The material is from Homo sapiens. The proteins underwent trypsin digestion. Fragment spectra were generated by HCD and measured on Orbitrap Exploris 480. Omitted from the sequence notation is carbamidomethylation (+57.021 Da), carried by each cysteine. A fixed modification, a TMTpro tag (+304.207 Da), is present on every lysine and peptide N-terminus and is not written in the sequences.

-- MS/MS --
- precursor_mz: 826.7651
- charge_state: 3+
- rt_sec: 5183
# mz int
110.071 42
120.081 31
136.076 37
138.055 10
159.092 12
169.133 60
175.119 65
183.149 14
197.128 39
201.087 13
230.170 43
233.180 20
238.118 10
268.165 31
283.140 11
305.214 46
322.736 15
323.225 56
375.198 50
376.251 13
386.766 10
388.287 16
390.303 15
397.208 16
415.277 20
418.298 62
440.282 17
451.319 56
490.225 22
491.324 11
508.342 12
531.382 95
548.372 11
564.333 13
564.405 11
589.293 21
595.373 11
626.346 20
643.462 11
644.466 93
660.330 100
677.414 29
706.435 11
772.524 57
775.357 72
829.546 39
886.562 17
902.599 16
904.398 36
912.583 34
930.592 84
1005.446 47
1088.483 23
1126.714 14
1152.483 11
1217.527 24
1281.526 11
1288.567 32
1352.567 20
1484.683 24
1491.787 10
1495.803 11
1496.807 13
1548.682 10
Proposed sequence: ILLQGTPVAQ(+0.98)M(+15.99)TEDAVDAER
Reliability: 50%
Lower-ranked matches: ILLQGTPVAQM(+15.99)TEDAVDAER picked at isotope +1, 35%
The 1 Da shift has two readings: isotope or deamidation.
From protein: Complement C3 (C3, P01024)
Residues: 980-999
Peak labels, assuming the first: y(1) = 175.12, y(3) = 375.20, y(4) = 490.23, y(5) = 589.29, y(6) = 660.33, y(7) = 775.36, y(8) = 904.40, y(9) = 1005.45, y(10) = 1152.48, y(11) = 1281.53, y(12) = 1352.57, y(14) = 1548.68, b(1) = 418.30, b(2) = 531.38, b(3) = 644.47, b(4) = 772.52, b(5) = 829.55, b(6) = 930.59, b(8) = 1126.71, y(10)-CH4SO = 1088.48, y(11)-CH4SO = 1217.53, y(12)-CH4SO = 1288.57, y(14)-CH4SO = 1484.68, b(6)-H2O = 912.58, a(1) = 390.30, a(6) = 902.60, int(PV-CO) = 169.13, int(PV) = 197.13, int(AQ(+0.98)) = 201.09, int(PVA) = 268.17, int(PVAQ(+0.98)) = 397.21, tag ion = 305.21